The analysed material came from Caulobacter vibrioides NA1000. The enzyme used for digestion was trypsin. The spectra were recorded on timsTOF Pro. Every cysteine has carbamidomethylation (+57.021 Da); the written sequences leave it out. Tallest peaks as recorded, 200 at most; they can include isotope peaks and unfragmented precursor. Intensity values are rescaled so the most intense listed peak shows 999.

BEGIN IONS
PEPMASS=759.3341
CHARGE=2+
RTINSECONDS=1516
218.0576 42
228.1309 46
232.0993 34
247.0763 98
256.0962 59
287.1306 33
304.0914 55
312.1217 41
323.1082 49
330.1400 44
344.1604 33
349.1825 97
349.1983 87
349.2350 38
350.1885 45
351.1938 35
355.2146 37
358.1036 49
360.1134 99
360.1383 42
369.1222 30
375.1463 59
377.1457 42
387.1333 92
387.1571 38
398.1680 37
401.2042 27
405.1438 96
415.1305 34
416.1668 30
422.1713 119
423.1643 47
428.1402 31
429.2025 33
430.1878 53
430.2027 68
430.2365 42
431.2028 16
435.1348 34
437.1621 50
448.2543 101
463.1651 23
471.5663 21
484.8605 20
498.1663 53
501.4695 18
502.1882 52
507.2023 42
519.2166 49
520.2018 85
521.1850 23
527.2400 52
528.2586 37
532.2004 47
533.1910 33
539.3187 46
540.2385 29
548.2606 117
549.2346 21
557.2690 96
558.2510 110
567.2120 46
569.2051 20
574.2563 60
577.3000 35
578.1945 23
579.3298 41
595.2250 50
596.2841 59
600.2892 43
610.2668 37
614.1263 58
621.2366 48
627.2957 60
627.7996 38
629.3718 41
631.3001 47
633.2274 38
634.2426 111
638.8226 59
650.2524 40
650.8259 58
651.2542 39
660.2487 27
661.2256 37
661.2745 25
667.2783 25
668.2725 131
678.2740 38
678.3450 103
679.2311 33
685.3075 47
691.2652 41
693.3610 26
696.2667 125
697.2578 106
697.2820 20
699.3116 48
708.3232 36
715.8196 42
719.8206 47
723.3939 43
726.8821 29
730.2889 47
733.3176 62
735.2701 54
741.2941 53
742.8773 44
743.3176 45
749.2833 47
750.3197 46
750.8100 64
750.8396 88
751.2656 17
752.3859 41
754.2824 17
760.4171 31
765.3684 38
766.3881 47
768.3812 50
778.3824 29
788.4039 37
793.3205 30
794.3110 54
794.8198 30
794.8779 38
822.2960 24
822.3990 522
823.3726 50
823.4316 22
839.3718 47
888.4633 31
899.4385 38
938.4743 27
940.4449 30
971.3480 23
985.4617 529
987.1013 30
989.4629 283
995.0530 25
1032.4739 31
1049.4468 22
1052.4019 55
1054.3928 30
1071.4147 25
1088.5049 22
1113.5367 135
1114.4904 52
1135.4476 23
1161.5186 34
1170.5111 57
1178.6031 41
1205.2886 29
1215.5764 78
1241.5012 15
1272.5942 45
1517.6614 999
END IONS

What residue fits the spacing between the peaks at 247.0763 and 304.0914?
It works out to 57.0151, which fits glycine (G) (residue mass 57.0215).

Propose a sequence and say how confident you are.
MDGTQYGSTEVAMK
Reliability: high
Could also be: none close

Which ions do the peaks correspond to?
247.0763: b2; 304.0914: b3; 349.1825: y3; 350.1885: y3 13C; 375.1463: internal GSTE; 377.1457: a4; 387.1333: b4-H2O; 401.2042: internal TEVA; 405.1438: b4; 448.2543: y4; 533.1910: b5; 548.2606: y10-H2O²⁺; 557.2690: y10²⁺; 577.3000: y5; 627.2957: y12-H2O²⁺; 627.7996: y12-H2O²⁺ 13C; 668.2725: a6; 678.3450: y6; 679.2311: b6-NH3; 685.3075: y13-NH3²⁺; 696.2667: b6; 735.2701: b7-H2O; 750.3197: parent-H2O²⁺; 750.8100: parent-NH3²⁺; 765.3684: y7; 822.2960: b8-H2O; 822.3990: y8; 985.4617: y9; 1052.4019: b10-H2O; 1113.5367: y10; 1517.6614: parent

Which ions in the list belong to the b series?
b2, b3, b4, b5 and b6.

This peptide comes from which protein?
GlcG-family protein (CCNA_02263, A0A0H3C8M6), residues 78 to 91.